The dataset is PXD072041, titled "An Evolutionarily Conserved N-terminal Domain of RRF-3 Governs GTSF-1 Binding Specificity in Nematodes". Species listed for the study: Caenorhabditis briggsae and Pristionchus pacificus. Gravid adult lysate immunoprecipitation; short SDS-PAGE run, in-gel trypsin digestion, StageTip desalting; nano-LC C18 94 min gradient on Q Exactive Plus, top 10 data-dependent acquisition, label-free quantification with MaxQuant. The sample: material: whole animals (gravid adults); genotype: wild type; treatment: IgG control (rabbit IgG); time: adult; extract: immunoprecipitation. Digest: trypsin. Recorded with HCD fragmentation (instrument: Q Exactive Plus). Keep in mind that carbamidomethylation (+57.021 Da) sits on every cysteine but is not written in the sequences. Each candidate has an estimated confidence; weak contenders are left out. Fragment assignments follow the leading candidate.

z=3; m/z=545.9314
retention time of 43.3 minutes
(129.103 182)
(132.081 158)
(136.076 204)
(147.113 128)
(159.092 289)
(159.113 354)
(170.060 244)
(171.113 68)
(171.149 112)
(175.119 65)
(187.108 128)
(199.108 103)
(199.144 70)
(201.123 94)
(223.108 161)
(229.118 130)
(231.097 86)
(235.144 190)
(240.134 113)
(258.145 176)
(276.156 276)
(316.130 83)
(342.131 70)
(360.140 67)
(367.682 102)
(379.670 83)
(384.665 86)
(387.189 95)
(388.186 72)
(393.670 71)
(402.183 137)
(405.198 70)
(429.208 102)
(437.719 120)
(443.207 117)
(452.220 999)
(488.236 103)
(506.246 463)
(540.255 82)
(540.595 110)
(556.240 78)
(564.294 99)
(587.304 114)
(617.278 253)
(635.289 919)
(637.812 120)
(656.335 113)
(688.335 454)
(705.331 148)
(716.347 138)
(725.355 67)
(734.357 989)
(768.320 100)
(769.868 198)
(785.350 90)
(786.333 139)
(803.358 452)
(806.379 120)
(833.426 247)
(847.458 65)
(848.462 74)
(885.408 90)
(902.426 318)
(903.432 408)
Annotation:
129.103  y1-H2O
147.113  y1
159.092  imm(W)
171.149  internal VV-CO
199.144  internal VV
201.123  internal EV-CO
229.118  internal EV
231.097  internal ET
258.145  y2-H2O
276.156  y2
316.130  b2
342.131  internal ETE-H2O
360.140  internal ETE
367.682  y6++
387.189  y3-H2O
393.670  b6-NH3++
402.183  b6++
405.198  y3
443.207  b7-NH3++
488.236  y4-H2O
506.246  y4
540.255  parent-NH3+++
540.595  parent-NH3+++ isotope
556.240  b4-NH3
617.278  y5-H2O
635.289  y5
716.347  y6-H2O
725.355  y12++
734.357  y6
785.350  b6-H2O
786.333  b6-NH3
803.358  b6
833.426  y7
885.408  b7-NH3
902.426  b7
Candidate peptides: {"WEKETEVVETEEK": "confident"}
Modifications: none; Explained intensity: 57%; Cleavages seen: 9 of 12; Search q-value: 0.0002; Source protein: Uncharacterized protein (WBGene00111438, A0A454XUG5); Neutral mass: 1634.772 Da